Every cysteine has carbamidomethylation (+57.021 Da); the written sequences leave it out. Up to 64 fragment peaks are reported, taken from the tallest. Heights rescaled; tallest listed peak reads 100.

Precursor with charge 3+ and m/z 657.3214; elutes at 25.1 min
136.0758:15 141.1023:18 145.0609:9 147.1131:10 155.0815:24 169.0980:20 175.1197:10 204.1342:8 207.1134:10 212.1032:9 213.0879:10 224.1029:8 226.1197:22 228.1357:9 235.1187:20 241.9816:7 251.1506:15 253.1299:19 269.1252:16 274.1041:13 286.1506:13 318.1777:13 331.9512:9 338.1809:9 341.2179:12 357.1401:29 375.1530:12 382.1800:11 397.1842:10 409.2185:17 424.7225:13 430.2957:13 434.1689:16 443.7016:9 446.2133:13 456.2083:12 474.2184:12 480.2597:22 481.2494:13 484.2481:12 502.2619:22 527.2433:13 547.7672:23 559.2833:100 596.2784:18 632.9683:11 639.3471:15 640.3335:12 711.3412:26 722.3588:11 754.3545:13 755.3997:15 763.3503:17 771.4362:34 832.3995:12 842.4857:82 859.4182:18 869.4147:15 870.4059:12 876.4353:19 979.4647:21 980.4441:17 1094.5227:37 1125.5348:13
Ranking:
1) GPNQAASHLPQSASGSNIHP | fairly high
PTMs: none | Error: +1.1 ppm | Share of listed intensity explained: 30% | Bond coverage: 9 of 19 | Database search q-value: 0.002 | Peptide ends: one end was not made by the enzyme | Residues whose order the peaks leave open: G1-P2, A5-H8, P10-Q11, S12-A13, S14-S16, N17-I18, H19-P20
Peak identities:
136.0758 15 ?
141.1023 18 ?
145.0609 9 ?
147.1131 10 ?
155.0815 24 b2
169.0980 20 ?
175.1197 10 ?
204.1342 8 ?
207.1134 10 ?
212.1032 9 ?
213.0879 10 ?
224.1029 8 ?
226.1197 22 ?
228.1357 9 ?
235.1187 20 y2-H2O
241.9816 7 ?
251.1506 15 ?
253.1299 19 y2
269.1252 16 b3
274.1041 13 ?
286.1506 13 ?
318.1777 13 ?
331.9512 9 ?
338.1809 9 int SHL
341.2179 12 ?
357.1401 29 ?
375.1530 12 ?
382.1800 11 b8(2+)
397.1842 10 b4
409.2185 17 int ASHL
424.7225 13 ?
430.2957 13 ?
434.1689 16 ?
443.7016 9 ?
446.2133 13 ?
456.2083 12 ?
474.2184 12 ?
480.2597 22 y4
481.2494 13 ?
484.2481 12 ?
502.2619 22 ?
527.2433 13 ?
547.7672 23 y11(2+)
559.2833 100 ?
596.2784 18 ?
632.9683 11 ?
639.3471 15 ?
640.3335 12 ?
711.3412 26 y7
722.3588 11 ?
754.3545 13 ?
755.3997 15 ?
763.3503 17 b8
771.4362 34 ?
832.3995 12 ?
842.4857 82 ?
859.4182 18 b18(2+)
869.4147 15 y9
870.4059 12 ?
876.4353 19 b9
979.4647 21 y10-H2O
980.4441 17 y10-NH3
1094.5227 37 y11
1125.5348 13 ?

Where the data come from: Digestion of the proteins employed trypsin. How were the ions fragmented? By HCD.